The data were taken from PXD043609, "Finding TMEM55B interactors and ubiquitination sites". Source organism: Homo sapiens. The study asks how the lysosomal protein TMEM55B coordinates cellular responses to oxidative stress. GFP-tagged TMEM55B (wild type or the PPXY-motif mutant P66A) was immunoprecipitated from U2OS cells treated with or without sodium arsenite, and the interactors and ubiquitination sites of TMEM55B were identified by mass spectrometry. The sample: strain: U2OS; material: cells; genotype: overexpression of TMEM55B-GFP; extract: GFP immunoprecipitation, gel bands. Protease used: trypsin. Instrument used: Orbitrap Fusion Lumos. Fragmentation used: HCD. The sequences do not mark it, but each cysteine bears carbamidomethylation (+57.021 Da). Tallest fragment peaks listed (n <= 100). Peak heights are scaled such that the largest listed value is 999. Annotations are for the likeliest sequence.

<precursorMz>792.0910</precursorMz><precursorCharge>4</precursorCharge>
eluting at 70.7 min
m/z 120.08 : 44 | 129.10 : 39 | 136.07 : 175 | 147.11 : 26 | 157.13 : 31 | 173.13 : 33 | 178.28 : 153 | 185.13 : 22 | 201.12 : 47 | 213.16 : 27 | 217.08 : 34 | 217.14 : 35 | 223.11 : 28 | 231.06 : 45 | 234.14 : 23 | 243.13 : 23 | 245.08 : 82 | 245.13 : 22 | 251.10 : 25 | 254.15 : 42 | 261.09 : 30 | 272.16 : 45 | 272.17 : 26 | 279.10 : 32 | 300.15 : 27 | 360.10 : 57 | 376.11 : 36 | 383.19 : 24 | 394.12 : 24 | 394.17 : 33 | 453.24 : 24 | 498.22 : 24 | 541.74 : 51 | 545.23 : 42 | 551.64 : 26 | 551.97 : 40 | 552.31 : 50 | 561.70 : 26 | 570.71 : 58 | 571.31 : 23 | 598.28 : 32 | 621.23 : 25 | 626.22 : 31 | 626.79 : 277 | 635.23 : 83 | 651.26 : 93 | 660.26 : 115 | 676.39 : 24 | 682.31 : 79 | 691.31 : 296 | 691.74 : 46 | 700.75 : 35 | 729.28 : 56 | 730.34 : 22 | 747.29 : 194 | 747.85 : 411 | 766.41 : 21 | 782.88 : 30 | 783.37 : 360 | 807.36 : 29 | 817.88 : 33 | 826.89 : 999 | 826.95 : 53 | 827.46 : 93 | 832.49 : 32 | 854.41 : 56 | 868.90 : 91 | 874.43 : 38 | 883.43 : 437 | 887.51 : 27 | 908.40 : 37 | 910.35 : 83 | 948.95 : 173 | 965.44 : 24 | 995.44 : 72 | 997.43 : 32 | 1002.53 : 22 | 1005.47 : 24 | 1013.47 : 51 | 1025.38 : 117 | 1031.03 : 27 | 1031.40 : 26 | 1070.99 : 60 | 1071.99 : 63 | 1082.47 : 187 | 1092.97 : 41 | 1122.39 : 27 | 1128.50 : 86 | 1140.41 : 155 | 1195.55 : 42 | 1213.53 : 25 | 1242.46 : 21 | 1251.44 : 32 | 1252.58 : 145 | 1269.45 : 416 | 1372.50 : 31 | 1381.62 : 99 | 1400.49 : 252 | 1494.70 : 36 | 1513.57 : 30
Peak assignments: {"147.11": "y1 +K", "234.14": "y2 +S", "394.17": "y3 +C", "651.26": "y5 +PC", "807.36": "y6 +R", "908.40": "y7 +T", "995.44": "y8 +S", "498.22": "y8++", "1082.47": "y9 +S", "541.74": "y9++", "1195.55": "y10 +L", "598.28": "y10++", "1252.58": "y11 +G", "626.79": "y11++", "1381.62": "y12 +E", "691.31": "y12++", "1494.70": "y13 +I", "747.85": "y13++", "783.37": "y14++ +A", "826.89": "y15++ +S", "883.43": "y16++ +L", "948.95": "y17++ +M", "1013.47": "y18++ +E", "1070.99": "y19++ +D", "1128.50": "y20++ +D", "545.23": "b5", "660.26": "b6 +D", "747.29": "b7 +S", "910.35": "b8 +Y", "1025.38": "b9 +D", "1140.41": "b10 +D", "570.71": "b10++", "1269.45": "b11 +E", "635.23": "b11++", "1400.49": "b12 +M", "700.75": "b12++", "1513.57": "b13 +L", "129.10": "y1-H2O", "682.31": "y12-H2O++", "817.88": "y15-H2O++", "874.43": "y16-H2O++", "729.28": "b7-H2O", "1122.39": "b10-H2O", "561.70": "b10-H2O++", "1251.44": "b11-H2O", "626.22": "b11-H2O++", "691.74": "b12-H2O++", "1372.50": "a12", "157.13": "internal-AI-CO", "173.13": "internal-LS-CO", "185.13": "internal-AI", "201.12": "internal-LS", "217.08": "internal-SE", "217.14": "internal-ML-CO", "223.11": "internal-SY-CO", "231.06": "internal-DD", "243.13": "internal-IE", "245.08": "internal-ED", "245.13": "internal-ML", "251.10": "internal-SY", "254.15": "internal-LSA-H2O", "261.09": "internal-EM", "272.16": "internal-LSA", "279.10": "internal-YD", "300.15": "internal-IEG", "360.10": "internal-EDD", "376.11": "internal-DEM", "394.12": "internal-YDD", "136.07": "imm Y"}
Leading candidate: GRSEDDSYDDEMLSAIEGLSSTRPCCSK
Chance of being right: 99%
Theoretical neutral mass: 3164.3333 Da
Error: +0.5 ppm
Share of listed intensity explained: 85%
Cleavages seen: 22 of 27
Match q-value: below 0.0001
Source protein: Adenylate cyclase type 7 (ADCY7, P51828)
Location: 538-565
Taxon: Homo sapiens
Neutral mass: 3164.335 Da
Residues the ladder does not order: G1-D5, P24-C25